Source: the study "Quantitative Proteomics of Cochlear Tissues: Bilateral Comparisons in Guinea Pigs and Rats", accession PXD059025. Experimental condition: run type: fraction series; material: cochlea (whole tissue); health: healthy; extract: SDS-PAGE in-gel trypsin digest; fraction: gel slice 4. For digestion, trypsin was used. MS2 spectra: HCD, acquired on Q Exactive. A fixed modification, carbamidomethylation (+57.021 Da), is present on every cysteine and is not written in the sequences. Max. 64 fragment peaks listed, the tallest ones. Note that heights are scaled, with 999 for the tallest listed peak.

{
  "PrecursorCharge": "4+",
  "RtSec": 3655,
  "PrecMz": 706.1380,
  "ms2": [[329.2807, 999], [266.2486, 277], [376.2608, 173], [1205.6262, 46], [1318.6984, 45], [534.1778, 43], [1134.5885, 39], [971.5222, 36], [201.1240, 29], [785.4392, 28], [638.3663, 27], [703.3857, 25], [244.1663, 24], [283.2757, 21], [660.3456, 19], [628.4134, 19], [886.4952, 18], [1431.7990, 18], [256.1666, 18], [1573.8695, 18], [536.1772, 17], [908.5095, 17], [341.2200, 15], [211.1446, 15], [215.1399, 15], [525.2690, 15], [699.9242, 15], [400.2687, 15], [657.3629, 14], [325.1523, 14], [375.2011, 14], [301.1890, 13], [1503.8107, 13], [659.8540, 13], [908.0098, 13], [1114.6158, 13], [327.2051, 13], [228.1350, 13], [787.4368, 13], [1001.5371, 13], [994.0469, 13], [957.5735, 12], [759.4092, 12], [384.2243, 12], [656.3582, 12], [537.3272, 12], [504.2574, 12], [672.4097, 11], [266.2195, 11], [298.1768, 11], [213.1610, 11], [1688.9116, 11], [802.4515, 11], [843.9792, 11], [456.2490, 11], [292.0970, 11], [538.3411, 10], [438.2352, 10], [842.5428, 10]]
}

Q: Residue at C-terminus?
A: It is lysine (K).

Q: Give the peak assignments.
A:
201.1240  b2
244.1663  y2
384.2243  y6-18(2+)
400.2687  y3
537.3272  y4
656.3582  b7-18
659.8540  y10(2+)
785.4392  y6
787.4368  y13(2+)
843.9792  y14(2+)
908.0098  y16(2+)
908.5095  y16(2+)+i
971.5222  y7
1134.5885  y8
1205.6262  y9
1318.6984  y10
1431.7990  y11
1503.8107  b16
1573.8695  y13

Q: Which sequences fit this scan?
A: SLSATTLVSM(+15.99)GALAAILAYWFTHRPK 0.99

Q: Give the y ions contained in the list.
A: y2, y3, y4, y6, y7, y8, y9, y10, y11, y13, y14 and y16.

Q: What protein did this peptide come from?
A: Long-chain-fatty-acid--CoA ligase (ACSL6, H0VM53, Cavia porcellus), residues 49 to 74.

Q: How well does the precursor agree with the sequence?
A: The error is +8.2 ppm, given a calculated m/z of 706.1322.